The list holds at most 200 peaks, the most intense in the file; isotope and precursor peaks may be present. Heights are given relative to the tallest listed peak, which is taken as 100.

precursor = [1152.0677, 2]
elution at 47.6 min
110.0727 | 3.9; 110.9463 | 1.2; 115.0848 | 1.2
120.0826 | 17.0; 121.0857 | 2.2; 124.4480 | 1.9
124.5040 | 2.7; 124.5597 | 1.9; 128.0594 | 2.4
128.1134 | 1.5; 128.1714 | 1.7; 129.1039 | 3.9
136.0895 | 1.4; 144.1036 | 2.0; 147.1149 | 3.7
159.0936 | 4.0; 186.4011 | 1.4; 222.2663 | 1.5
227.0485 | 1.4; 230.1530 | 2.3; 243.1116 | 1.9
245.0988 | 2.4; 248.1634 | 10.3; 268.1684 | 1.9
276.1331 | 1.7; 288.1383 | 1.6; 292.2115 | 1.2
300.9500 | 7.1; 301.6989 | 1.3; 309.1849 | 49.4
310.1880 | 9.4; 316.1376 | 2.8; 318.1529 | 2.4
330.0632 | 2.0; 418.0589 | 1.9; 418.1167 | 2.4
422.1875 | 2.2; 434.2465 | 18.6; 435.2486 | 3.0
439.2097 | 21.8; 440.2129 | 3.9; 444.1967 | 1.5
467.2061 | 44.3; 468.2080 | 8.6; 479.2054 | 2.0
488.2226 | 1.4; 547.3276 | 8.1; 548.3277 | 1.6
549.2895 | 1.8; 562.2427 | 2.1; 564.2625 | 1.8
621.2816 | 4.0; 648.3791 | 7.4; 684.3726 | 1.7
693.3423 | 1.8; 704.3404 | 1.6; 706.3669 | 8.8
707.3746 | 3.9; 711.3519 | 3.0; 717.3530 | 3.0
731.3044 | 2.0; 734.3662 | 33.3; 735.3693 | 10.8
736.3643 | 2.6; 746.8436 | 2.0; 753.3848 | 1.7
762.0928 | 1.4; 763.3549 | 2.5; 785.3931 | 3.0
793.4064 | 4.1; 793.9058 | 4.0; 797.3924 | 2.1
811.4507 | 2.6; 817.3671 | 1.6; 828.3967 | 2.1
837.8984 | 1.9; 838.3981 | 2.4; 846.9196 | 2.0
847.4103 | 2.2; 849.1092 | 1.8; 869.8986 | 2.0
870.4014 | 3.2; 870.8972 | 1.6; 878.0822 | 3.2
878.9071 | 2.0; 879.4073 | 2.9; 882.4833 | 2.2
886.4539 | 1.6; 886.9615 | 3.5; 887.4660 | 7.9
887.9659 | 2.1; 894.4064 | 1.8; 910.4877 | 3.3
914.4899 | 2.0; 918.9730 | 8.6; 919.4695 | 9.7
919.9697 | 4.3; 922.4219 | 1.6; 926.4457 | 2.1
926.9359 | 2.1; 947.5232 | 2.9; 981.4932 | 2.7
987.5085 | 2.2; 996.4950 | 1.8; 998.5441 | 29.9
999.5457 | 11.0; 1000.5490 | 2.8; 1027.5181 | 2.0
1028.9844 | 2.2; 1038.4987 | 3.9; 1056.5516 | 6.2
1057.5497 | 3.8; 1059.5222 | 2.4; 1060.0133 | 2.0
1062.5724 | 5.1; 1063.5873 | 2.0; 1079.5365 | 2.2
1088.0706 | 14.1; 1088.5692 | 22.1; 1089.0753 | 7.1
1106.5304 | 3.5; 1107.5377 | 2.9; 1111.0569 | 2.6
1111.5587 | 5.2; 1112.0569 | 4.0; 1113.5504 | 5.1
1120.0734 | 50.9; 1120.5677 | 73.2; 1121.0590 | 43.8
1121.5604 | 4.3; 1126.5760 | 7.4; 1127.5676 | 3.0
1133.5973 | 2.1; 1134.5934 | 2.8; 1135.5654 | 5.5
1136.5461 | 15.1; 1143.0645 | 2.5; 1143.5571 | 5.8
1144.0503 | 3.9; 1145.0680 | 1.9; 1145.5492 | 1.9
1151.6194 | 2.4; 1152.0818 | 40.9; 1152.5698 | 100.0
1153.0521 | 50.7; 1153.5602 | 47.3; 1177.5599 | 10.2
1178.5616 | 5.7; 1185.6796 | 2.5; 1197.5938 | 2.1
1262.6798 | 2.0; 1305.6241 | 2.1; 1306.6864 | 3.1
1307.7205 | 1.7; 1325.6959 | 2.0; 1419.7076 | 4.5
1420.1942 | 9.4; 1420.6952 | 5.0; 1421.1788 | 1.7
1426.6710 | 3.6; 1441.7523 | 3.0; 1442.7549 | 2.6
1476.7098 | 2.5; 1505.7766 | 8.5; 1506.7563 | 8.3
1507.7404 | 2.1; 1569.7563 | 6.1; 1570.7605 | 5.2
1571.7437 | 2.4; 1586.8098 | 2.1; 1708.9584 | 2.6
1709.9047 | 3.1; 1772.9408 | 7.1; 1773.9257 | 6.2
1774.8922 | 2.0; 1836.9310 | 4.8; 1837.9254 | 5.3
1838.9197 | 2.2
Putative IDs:
- ANSGHPGLPM[Oxidation]GAAPM[Oxidation]AYTLWTK: almost certain, 99%
Molecular formula: C102H155N27O30S2 | Theoretical neutral mass: 2302.0875 Da | Cleavages seen: 15 of 21 | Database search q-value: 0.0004 | Observed mass: 2302.121 Da
Identified fragments: 110.0727 imm. H, 129.1039 y1-H2O, 147.1149 y1, 159.0936 imm. W, 230.1530 y2-H2O, 248.1634 y2, 268.1684 int PGL, 316.1376 int APM[Oxidation], 434.2465 y3, 435.2486 y3 13C, 439.2097 a5, 440.2129 a5 13C, 444.1967 int PM[Oxidation]GAA, 467.2061 b5, 468.2080 b5 13C, 479.2054 int PM[Oxidation]AY, 547.3276 y4, 548.3277 y4 13C, 564.2625 b6, 621.2816 b7, 648.3791 y5, 734.3662 b8, 735.3693 b8 13C, 746.8436 b16^2, 753.3848 y14-CH4SO^2, 785.3931 y14^2, 811.4507 y6, 869.8986 b18-H2O^2, 870.4014 b18-NH3^2, 870.8972 b18-NH3^2 13C, 878.9071 b18^2, 879.4073 b18^2 13C, 882.4833 y7, 886.9615 y17-CH4SO^2, 918.9730 y17^2, 919.4695 y17^2 13C, 919.9697 y17^2 13C2, 926.4457 b19-H2O^2, 926.9359 b19-NH3^2, 987.5085 y18^2, 1027.5181 y20-CH4SO^2, 1059.5222 y20^2, 1062.5724 y9-CH4SO, 1106.5304 b12, 1107.5377 b12 13C, 1113.5504 b13-CH4SO, 1120.0734 p-CH4SO^2, 1120.5677 p-CH4SO^2 13C, 1126.5760 y9, 1143.0645 p-H2O^2, 1143.5571 p-NH3^2, 1144.0503 p-NH3^2 13C, 1177.5599 b13, 1178.5616 b13 13C, 1197.5938 y10, 1569.7563 y14, 1570.7605 y14 13C, 1836.9310 y17, 1837.9254 y17 13C, 1838.9197 y17 13C2

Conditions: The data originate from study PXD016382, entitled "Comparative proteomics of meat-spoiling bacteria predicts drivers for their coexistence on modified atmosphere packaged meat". Recorded for this sample: material: bacterial cells; medium: meat simulation medium; time: exponential growth phase. Digestion protease: trypsin. Precursors were fragmented using HCD; instrument: Q Exactive HF-X.